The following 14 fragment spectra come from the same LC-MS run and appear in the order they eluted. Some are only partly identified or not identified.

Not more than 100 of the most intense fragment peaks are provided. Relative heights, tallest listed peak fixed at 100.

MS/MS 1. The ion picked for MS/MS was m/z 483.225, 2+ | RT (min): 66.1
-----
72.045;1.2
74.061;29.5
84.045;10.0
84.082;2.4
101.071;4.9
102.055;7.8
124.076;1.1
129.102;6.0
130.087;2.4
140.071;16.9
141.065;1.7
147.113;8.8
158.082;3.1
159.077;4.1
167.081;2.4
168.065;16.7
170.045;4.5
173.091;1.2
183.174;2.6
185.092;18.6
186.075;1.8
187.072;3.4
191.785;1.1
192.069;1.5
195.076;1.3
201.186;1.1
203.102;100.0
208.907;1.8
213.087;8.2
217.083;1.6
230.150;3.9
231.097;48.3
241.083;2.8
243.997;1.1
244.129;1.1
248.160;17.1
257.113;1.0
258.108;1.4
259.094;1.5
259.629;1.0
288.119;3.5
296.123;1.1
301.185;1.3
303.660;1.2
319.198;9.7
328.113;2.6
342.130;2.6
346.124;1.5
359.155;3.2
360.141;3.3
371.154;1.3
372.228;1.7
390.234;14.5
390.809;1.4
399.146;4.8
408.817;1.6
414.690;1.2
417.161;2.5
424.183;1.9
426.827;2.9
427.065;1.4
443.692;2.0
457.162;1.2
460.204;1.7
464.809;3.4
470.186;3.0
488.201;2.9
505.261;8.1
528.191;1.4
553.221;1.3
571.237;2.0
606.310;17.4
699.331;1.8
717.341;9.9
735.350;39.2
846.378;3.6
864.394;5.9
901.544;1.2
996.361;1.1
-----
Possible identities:
  TEETDAATK - secure, 99%
Identified fragments: y1+ (147.113); y2+ (248.160); y3+ (319.198); y4+ (390.234); y5+ (505.261); y6+ (606.310); y6++ (303.660); y7+ (735.350); y8+ (864.394); b2+ (231.097); b3+ (360.141); y1-H2O+ (129.102); y1-NH3+ (130.087); y2-H2O+ (230.150); y3-H2O+ (301.185); y4-H2O+ (372.228); y5-H2O++ (244.129); y7-H2O+ (717.341); y8-H2O+ (846.378); y8-NH3++ (424.183); b2-H2O+ (213.087); b3-H2O+ (342.130); a1+ (74.061); a2+ (203.102); internal-DA-CO (159.077); internal-AT (173.091); internal-DA (187.072); internal-TD (217.083); internal-EE-H2O (241.083); internal-DAA (258.108); internal-EE (259.094); internal-TDA (288.119); internal-ETD-H2O (328.113); internal-ETD (346.124); internal-TDAA (359.155); internal-ETDA (417.161); E-H2O immonium (84.045); K-NH3 immonium (84.082); E immonium (102.055)

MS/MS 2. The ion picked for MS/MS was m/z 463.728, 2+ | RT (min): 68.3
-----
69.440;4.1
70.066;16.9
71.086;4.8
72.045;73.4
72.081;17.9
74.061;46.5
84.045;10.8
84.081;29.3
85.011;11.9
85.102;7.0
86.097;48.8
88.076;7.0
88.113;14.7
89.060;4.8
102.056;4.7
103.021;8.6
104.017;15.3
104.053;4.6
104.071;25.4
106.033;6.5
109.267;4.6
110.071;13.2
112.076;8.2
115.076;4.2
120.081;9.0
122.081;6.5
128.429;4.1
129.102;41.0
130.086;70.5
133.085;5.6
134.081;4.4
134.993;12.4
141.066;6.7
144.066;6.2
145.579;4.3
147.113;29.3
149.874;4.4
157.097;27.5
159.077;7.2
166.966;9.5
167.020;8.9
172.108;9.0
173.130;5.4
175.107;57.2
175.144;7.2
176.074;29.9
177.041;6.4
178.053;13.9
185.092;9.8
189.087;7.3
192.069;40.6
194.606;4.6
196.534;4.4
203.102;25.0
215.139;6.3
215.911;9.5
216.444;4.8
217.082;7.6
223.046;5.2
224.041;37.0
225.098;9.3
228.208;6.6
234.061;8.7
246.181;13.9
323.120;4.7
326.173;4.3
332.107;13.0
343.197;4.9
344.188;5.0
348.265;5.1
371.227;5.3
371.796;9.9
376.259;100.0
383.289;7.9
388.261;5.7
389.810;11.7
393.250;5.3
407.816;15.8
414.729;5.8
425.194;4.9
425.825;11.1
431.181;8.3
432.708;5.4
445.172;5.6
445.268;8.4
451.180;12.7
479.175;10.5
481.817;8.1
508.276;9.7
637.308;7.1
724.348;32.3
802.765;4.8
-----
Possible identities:
  TTSEDFVK - secure, 99%
Identified fragments: y1+ (147.113); y2+ (246.181); y3+ (393.250); y4+ (508.276); y6+ (724.348); b2+ (203.102); y1-H2O+ (129.102); y1-NH3+ (130.086); b2-H2O+ (185.092); a1+ (74.061); a2+ (175.107); internal-SED (332.107); internal-SEDF (479.175); V immonium (72.081); E-H2O immonium (84.045); K-NH3 immonium (84.081); E immonium (102.056); F immonium (120.081)

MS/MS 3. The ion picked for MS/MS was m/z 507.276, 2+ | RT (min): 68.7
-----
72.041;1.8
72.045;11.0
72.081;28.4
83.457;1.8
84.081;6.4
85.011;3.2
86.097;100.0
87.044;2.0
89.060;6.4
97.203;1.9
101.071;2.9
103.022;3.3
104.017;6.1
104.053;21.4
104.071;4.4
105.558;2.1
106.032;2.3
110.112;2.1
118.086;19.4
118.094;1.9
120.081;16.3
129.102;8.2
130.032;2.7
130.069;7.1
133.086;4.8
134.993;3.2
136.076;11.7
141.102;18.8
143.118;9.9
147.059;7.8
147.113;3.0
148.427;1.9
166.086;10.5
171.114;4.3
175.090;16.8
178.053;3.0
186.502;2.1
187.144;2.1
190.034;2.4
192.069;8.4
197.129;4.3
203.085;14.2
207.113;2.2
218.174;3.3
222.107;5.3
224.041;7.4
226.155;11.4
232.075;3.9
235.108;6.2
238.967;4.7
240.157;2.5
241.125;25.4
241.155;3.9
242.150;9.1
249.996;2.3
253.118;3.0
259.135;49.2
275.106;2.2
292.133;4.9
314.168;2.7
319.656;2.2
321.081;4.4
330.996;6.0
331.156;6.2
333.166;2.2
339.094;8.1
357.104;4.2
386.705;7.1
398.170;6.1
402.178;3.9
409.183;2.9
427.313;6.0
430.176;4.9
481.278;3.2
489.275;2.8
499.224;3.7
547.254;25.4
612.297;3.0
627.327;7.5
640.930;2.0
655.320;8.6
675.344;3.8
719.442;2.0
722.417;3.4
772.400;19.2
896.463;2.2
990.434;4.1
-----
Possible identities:
  AGLPKPTGC[+71.0371]V - uncertain, 50%
Identified fragments: y1+ (118.086); y2+ (292.133); y5+ (547.254); y6+ (675.344); y7+ (772.400); y7++ (386.705); b3+ (242.150); b8+ (722.417); b9+ (896.463); a2+ (101.071); internal-PTGC[+71.0371] (430.176); internal-PKPTG (481.278); internal-PKPTGC[+71.0371] (655.320); V immonium (72.081); K-NH3 immonium (84.081); L/I immonium (86.097)

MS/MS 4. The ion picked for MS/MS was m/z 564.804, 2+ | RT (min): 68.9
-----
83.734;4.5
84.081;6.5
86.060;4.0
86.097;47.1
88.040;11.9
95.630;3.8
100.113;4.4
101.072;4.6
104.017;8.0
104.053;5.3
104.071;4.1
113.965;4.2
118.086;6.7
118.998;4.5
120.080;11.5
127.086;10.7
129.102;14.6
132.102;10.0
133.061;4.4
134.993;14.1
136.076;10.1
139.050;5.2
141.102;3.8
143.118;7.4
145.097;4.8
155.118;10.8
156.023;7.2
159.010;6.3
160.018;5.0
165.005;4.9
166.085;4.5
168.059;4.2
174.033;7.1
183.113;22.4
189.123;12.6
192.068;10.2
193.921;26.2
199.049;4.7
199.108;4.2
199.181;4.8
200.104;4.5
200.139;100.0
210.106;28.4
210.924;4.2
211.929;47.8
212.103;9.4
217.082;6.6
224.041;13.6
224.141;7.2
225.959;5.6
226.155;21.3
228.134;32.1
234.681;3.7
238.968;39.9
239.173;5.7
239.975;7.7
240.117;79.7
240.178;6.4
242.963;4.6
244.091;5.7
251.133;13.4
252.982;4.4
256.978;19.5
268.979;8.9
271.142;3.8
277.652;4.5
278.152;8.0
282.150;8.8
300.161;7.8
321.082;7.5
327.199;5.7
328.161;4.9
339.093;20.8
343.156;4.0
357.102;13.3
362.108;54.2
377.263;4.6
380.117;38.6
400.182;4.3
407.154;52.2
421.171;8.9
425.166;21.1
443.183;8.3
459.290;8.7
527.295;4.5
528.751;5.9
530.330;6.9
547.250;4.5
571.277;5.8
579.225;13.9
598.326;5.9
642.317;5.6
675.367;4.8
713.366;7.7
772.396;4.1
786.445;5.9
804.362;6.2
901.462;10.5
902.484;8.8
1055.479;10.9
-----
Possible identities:
  NLDGAQAKAAGL - favoured, 65%
Identified fragments: y1+ (132.102); y2+ (189.123); y5+ (459.290); y6+ (530.330); y9+ (786.445); y10+ (901.462); b2+ (228.134); b3+ (343.156); b4+ (400.182); a2+ (200.139); K-NH3 immonium (84.081); L/I immonium (86.097); D immonium (88.040); Q immonium (101.072)

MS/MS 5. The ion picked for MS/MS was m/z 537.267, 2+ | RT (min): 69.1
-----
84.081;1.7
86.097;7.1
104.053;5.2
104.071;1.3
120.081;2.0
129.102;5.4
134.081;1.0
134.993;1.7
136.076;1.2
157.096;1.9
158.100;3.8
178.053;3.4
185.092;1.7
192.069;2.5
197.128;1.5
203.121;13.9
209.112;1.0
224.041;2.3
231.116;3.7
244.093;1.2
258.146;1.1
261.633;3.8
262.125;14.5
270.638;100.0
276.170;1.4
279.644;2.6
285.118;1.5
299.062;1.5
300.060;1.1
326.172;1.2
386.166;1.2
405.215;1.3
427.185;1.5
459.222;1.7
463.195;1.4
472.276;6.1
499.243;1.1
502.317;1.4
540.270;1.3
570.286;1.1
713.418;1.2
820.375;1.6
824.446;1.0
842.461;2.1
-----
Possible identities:
  VGPSYALTHE - probable, 90%
Identified fragments: y2+ (285.118); y3+ (386.166); y4+ (499.243); y5+ (570.286); y7+ (820.375); y8++ (459.222); b2+ (157.096); a2+ (129.102); L/I immonium (86.097); Y immonium (136.076)

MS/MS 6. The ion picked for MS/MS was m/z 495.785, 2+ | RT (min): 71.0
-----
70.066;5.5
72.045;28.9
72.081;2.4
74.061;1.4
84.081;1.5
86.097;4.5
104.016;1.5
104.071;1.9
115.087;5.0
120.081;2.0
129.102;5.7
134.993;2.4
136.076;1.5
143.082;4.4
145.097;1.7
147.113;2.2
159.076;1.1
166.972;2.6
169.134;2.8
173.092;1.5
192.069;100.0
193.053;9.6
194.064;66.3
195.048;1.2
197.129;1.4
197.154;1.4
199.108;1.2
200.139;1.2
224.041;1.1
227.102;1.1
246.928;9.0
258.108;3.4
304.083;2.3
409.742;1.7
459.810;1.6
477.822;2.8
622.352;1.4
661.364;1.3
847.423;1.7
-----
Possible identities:
  ATPVGSIAKF - outside chance, 25%
Identified fragments: y6+ (622.352); y8++ (409.742); b2+ (173.092); a2+ (145.097); P immonium (70.066); V immonium (72.081); T immonium (74.061); K-NH3 immonium (84.081); L/I immonium (86.097); F immonium (120.081)

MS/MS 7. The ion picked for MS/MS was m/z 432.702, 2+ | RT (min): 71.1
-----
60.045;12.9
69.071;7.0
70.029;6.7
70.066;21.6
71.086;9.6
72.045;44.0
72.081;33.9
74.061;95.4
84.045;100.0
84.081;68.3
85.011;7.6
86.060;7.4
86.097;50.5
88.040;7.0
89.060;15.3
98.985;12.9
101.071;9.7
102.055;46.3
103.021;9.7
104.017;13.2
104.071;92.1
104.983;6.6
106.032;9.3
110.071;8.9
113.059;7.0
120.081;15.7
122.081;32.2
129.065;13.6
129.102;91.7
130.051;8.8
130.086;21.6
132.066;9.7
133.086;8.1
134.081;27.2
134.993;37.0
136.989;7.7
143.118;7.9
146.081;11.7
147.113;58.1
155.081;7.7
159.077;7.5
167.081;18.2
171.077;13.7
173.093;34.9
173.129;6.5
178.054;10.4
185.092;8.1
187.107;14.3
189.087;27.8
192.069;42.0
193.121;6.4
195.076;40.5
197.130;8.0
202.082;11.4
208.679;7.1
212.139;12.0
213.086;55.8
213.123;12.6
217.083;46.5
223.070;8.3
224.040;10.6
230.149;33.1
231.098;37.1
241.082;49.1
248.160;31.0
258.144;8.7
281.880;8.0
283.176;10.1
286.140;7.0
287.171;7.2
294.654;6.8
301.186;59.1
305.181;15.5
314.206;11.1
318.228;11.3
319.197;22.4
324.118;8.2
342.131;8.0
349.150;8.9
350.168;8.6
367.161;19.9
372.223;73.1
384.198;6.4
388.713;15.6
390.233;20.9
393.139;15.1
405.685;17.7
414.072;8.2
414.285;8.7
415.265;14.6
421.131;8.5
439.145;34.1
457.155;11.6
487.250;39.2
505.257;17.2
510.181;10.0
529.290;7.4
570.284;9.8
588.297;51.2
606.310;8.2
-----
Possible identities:
  EETDAATK - secure, 99%
Identified fragments: y1+ (147.113); y2+ (248.160); y3+ (319.197); y4+ (390.233); y5+ (505.257); y6+ (606.310); y1-H2O+ (129.102); y1-NH3+ (130.086); y2-H2O+ (230.149); y3-H2O+ (301.186); y4-H2O+ (372.223); y4-NH3++ (187.107); y5-H2O+ (487.250); y6-H2O+ (588.297); y6-H2O++ (294.654); b2-H2O+ (241.082); b3-H2O+ (342.131); b4-H2O+ (457.155); a1+ (102.055); a2+ (231.098); T immonium (74.061); E-H2O immonium (84.045); K-NH3 immonium (84.081); D immonium (88.040)

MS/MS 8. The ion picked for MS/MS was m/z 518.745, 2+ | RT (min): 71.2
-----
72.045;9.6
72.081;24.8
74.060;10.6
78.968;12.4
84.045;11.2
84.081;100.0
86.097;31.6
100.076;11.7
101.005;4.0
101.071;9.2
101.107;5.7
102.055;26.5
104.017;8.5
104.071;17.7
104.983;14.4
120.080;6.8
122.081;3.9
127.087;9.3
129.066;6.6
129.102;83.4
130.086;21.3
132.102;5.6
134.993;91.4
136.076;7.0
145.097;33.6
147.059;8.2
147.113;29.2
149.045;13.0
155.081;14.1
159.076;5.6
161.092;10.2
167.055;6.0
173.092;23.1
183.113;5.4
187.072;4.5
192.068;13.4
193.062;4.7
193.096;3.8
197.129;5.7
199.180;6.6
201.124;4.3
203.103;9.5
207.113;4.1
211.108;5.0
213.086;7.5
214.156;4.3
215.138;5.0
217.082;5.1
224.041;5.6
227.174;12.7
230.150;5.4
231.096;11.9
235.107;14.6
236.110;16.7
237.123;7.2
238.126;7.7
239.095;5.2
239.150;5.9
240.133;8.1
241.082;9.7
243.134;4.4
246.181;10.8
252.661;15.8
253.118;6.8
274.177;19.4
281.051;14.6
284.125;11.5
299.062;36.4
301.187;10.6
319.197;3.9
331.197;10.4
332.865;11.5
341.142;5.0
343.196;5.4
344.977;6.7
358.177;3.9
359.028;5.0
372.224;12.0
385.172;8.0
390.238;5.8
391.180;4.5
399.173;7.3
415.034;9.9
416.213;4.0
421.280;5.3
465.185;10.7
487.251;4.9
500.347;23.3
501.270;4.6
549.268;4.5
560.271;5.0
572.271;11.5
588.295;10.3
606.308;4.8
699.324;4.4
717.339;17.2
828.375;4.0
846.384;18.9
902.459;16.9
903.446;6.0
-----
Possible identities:
  ATEETDAATK - secure, 99%
Identified fragments: y1+ (147.113); y3+ (319.197); y4+ (390.238); y6+ (606.308); b2+ (173.092); y1-H2O+ (129.102); y1-NH3+ (130.086); y2-H2O+ (230.150); y3-H2O+ (301.187); y4-H2O+ (372.224); y5-H2O+ (487.251); y6-H2O+ (588.295); y7-H2O+ (717.339); y8-H2O+ (846.384); b2-H2O+ (155.081); b3-H2O+ (284.125); a2+ (145.097); T immonium (74.060); E-H2O immonium (84.045); K-NH3 immonium (84.081); K immonium (101.107); E immonium (102.055)

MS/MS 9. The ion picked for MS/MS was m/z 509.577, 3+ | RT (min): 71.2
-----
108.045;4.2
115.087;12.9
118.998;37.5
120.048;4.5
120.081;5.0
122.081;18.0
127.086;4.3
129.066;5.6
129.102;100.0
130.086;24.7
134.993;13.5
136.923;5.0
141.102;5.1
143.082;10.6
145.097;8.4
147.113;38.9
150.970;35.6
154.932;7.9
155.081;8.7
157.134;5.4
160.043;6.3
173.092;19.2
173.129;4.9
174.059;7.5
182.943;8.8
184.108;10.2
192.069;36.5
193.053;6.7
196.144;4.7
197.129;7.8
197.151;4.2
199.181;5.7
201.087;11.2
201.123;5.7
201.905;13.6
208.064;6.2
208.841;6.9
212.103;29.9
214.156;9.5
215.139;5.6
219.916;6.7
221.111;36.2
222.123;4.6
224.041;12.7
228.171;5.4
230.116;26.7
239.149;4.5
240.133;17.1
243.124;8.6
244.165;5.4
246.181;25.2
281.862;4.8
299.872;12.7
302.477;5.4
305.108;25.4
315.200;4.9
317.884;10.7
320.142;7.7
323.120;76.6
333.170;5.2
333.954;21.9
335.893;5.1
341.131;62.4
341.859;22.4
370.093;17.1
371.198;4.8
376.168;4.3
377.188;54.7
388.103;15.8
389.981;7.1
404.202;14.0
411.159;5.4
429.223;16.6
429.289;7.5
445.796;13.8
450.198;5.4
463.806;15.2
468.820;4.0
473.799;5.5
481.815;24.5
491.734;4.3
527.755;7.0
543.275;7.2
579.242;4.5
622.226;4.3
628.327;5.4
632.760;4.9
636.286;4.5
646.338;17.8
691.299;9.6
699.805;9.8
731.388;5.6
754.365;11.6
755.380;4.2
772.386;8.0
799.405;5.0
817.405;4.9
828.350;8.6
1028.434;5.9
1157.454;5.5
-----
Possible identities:
  KQIEEAGAEC[Propionamide]EVK and a sodium ion in place of a proton (+21.982 Da), position not fixed by the fragments - uncertain, 40%
Identified fragments: y1+ (147.113); y2+ (246.181); y7+ (828.350); y8++ (450.198); y9+ (1028.434); y10+ (1157.454); y10++ (579.242); y12++ (699.805); b5+ (628.327); y1-H2O+ (129.102); y1-NH3+ (130.086); y2-H2O+ (228.171); y12-NH3++ (691.299); b2-H2O+ (239.149); b2-NH3+ (240.133); b11-NH3++ (632.760)

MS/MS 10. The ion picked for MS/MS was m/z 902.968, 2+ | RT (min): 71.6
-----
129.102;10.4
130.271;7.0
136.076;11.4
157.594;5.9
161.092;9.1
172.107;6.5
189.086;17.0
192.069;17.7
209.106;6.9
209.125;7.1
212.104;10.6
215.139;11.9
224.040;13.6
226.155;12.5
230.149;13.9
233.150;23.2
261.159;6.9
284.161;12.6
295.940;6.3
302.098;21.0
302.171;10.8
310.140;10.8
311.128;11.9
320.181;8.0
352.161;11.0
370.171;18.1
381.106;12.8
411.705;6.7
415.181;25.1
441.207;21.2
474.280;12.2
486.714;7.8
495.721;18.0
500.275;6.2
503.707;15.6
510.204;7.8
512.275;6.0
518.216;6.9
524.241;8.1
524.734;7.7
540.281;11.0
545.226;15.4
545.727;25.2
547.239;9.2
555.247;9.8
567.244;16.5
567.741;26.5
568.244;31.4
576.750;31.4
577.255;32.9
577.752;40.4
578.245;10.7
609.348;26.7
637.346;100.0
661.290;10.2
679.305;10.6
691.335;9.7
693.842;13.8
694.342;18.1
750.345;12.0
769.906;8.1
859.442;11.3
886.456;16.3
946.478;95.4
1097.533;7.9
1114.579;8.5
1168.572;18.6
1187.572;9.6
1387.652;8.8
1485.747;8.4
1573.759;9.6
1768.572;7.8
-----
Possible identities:
  RGLFYPPDPGSQAVSTL - probable, 90%
Identified fragments: y2+ (233.150); y3+ (320.181); y9+ (859.442); y12+ (1168.572); b4+ (474.280); b5+ (637.346); b8+ (946.478); b11+ (1187.572); b13++ (693.842); b14+ (1485.747); y2-H2O+ (215.139); y3-H2O+ (302.171); y15-H2O+ (1573.759); a5+ (609.348); internal-PPD (310.140); internal-PGSQ (370.171); internal-PGSQA (441.207); Y immonium (136.076); b13++ M+1 (694.342)

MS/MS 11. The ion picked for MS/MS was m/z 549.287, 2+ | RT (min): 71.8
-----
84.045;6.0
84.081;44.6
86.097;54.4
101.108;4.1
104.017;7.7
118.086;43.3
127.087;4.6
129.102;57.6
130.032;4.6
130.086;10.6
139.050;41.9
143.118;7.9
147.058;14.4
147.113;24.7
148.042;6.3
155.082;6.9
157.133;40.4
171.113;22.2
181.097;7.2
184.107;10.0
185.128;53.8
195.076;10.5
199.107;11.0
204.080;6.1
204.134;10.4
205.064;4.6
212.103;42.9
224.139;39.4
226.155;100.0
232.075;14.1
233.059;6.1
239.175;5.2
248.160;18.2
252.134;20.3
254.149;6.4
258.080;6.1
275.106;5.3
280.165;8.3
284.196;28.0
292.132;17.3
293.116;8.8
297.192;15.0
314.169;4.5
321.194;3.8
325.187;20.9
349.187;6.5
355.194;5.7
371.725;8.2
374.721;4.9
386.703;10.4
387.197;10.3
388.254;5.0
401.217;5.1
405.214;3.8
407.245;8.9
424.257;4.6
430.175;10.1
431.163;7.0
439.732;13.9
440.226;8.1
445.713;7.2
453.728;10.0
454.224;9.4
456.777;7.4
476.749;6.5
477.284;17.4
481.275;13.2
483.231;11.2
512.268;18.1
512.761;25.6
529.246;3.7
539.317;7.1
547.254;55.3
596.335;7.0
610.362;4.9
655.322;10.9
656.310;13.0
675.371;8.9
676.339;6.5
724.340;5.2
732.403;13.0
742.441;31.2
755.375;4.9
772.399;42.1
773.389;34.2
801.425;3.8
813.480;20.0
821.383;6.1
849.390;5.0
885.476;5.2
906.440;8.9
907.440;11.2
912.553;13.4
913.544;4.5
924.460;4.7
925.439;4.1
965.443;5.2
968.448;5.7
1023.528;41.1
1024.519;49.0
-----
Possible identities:
  KFEITDDTK picked at isotope +1 - outside chance, 25%
Identified fragments: y1+ (147.113); y2+ (248.160); y7+ (821.383); y8+ (968.448); b3+ (405.214); b7+ (849.390); y1-H2O+ (129.102); y1-NH3+ (130.086); b3-H2O+ (387.197); a1+ (101.108); E-H2O immonium (84.045); K-NH3 immonium (84.081); L/I immonium (86.097)

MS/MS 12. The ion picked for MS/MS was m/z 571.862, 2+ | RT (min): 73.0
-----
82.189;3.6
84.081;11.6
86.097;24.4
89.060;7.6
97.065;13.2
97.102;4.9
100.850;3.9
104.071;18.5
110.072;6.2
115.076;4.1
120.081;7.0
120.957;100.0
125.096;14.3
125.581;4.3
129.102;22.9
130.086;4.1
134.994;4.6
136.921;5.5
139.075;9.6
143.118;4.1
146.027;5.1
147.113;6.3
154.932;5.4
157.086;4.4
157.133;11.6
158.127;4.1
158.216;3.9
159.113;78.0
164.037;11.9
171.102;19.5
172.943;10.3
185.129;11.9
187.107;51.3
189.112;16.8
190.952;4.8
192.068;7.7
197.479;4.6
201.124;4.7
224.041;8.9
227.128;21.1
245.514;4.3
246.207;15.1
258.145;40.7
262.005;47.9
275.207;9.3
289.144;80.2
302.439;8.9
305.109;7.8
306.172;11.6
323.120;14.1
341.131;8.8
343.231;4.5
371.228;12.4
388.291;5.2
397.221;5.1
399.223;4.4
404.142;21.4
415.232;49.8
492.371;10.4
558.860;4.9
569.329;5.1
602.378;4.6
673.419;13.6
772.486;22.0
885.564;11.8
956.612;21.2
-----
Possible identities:
  SVALVADVLKK - secure, 99%
Identified fragments: y1+ (147.113); y2+ (275.207); y3+ (388.291); y5+ (602.378); y6+ (673.419); y7+ (772.486); y8+ (885.564); y9+ (956.612); b2+ (187.107); b3+ (258.145); b4+ (371.228); y1-H2O+ (129.102); y1-NH3+ (130.086); a2+ (159.113); a4+ (343.231); internal-LVAD (399.223); K-NH3 immonium (84.081); L/I immonium (86.097)

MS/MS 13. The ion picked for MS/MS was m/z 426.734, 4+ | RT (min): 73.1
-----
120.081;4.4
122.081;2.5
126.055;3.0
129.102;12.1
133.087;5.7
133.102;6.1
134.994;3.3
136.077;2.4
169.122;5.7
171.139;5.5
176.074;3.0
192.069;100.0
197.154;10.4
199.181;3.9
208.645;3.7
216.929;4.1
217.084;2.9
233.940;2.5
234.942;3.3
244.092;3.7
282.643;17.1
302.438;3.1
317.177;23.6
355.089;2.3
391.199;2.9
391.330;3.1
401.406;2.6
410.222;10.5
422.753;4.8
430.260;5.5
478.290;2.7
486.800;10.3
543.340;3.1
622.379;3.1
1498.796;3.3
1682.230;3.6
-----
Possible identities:
  NESEGTIILSRERAK picked at isotope +1 - probable, 90%
Identified fragments: y7++ (430.260); y8++ (486.800); y9++ (543.340); y11++ (622.379); b2+ (244.092); y1-H2O+ (129.102); y8-NH3++ (478.290)

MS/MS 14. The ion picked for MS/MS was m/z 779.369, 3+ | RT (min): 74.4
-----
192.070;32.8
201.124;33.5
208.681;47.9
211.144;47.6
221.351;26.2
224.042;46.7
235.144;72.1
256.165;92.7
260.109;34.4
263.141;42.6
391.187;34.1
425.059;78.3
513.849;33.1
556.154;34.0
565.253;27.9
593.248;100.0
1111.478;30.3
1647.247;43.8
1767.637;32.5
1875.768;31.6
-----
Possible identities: no confident match

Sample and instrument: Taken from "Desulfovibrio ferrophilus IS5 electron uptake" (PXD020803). The sample was taken from Desulfovibrio ferrophilus. Recorded for this sample: strain: IS5; material: whole cells. Proteolysis: trypsin. Source instrument: Q Exactive HF.